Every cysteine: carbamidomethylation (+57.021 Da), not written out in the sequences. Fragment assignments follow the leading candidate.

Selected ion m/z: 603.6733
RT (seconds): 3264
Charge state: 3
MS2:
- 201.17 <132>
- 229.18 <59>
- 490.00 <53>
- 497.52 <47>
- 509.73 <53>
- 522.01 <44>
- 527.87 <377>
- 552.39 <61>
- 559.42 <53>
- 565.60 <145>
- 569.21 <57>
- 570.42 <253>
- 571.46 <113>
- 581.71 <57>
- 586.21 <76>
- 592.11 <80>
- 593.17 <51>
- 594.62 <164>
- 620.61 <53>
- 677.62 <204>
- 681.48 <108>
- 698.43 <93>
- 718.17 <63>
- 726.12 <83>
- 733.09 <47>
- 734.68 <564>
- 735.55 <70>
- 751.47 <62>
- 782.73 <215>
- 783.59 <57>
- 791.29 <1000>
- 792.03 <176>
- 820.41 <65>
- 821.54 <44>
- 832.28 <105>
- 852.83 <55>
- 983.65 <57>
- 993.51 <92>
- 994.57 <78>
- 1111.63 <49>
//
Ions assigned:
- a2, 201.17
- y13^3+, 527.87
- y14^3+, 565.60
- y5, 570.42
- y5 isotope, 571.46
- b10^2+, 620.61
- y11^2+, 677.62
- y6-17, 681.48
- y6, 698.43
- y12-17^2+, 726.12
- b12^2+, 733.09
- y12^2+, 734.68
- b13^2+, 782.73
- y13^2+, 791.29
- b7, 820.41
- b7 isotope, 821.54
- b14^2+, 832.28
- b8, 983.65
- b9, 1111.63
Sequence: DIINHLNYKQPQVVK (99%)
PTMs: none | Calculated mass: 1807.9945 Da | Error: +2.0 ppm | Bonds covered: 11 of 14 | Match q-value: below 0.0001 | Source protein: Transcriptional regulator SarA (sarA, A6QES8) | Precursor neutral mass: 1807.998 Da | Residues whose order the peaks leave open: H5-N7, P11-Q12

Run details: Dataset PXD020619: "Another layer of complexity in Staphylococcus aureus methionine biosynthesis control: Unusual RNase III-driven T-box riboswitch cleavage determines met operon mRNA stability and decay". The material is from Staphylococcus aureus subsp. aureus str. Newman. enzyme=trypsin. The experiment used CID for fragmentation. MS2 resolution: low (0.5 m/z tolerance).